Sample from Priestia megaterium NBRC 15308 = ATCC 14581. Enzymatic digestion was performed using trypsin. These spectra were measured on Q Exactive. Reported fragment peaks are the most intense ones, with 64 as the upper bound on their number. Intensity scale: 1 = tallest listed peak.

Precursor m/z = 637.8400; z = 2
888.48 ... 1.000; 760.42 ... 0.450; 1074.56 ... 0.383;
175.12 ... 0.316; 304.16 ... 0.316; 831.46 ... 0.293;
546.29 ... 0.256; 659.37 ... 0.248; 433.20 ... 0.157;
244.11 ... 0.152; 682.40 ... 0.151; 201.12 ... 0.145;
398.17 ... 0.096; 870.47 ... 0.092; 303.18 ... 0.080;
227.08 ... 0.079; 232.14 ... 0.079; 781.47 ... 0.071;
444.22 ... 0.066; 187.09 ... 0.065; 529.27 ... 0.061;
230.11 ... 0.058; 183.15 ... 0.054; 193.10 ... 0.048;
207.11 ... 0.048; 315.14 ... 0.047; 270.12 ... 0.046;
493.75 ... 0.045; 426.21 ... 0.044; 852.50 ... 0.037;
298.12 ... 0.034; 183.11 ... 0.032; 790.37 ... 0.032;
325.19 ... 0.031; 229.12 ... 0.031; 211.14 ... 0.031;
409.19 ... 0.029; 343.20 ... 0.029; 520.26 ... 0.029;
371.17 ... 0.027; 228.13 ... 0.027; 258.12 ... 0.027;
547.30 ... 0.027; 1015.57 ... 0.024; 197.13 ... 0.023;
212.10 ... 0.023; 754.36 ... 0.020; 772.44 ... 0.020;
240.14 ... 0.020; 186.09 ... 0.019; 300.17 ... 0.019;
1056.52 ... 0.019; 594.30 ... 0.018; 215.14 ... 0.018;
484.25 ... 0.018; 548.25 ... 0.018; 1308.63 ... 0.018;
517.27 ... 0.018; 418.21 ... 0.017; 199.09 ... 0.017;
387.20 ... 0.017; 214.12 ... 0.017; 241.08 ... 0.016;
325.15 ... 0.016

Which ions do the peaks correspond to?
175.12: y1 +R, 304.16: y2 +E, 433.20: y3 +E, 546.29: y4 +I, 659.37: y5 +L, 760.42: y6 +T, 831.46: y7 +A, 888.48: y8 +G, 1074.56: y9 +W, 201.12: b2 +SL, 387.20: b3 +W, 444.22: b4 +G, 529.27: y4-NH3, 870.47: y8-H2O, 183.11: b2-H2O, 426.21: b4-H2O, 197.13: int(TL-H2O), 212.10: int(GAT-H2O), 215.14: int(TL), 230.11: int(GAT), 244.11: int(WG), 300.17: int(LW), 315.14: int(WGA), 343.20: int(GATL)

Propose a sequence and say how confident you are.
SLWGATLIEER
Certainty: almost certain
Could also be: none

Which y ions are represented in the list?
y1, y2, y3, y4, y5, y6, y7, y8 and y9.